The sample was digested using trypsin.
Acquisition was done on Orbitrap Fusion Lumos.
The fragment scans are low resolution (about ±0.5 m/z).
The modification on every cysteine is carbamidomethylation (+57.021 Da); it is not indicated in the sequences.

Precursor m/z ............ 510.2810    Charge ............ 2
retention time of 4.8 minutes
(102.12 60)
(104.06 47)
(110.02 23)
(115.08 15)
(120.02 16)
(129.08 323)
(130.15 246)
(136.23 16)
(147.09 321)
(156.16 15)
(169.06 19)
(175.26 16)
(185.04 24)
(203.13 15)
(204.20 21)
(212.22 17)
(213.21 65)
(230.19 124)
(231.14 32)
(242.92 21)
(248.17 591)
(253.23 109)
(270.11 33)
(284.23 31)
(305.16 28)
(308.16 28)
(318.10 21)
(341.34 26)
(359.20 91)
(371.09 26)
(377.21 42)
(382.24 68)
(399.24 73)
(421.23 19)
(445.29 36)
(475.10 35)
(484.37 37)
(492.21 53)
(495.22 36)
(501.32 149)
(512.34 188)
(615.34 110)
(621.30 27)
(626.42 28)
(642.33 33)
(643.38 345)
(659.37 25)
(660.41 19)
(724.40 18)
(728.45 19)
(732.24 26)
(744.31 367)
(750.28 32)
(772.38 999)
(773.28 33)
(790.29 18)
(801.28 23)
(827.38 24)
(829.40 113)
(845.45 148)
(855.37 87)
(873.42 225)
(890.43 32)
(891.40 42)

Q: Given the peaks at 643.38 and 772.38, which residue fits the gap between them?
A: The separation is 129.00, consistent with glutamate (E) at residue mass 129.04.

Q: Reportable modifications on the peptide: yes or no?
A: Modifications to report: none.

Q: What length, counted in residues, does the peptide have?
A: The peptide has 8 residues.

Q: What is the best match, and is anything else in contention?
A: IRELMETK
Match probability: 99%

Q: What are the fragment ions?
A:
| m/z | ion |
|---|---|
| 104.06 | immonium M |
| 129.08 | y1-H2O |
| 147.09 | y1 |
| 230.19 | y2-H2O |
| 248.17 | y2 |
| 253.23 | b2-NH3 |
| 270.11 | b2 |
| 359.20 | y3-H2O |
| 377.21 | y3 |
| 382.24 | b3-NH3 |
| 399.24 | b3 |
| 484.37 | a4 |
| 495.22 | b4-NH3 |
| 501.32 | p-H2O 2+ |
| 512.34 | b4 |
| 615.34 | a5 |
| 621.30 | y5 |
| 626.42 | b5-NH3 |
| 643.38 | b5 |
| 750.28 | y6 |
| 772.38 | b6 |
| 773.28 | b6 13C |
| 845.45 | a7 |
| 855.37 | b7-H2O |
| 873.42 | b7 |

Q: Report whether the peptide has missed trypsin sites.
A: Yes; the enzyme missed 1, after R2.

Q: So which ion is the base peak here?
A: The annotation at m/z 772.38 is b6, which stands for the first 6 residues (IRELME), charge 1+.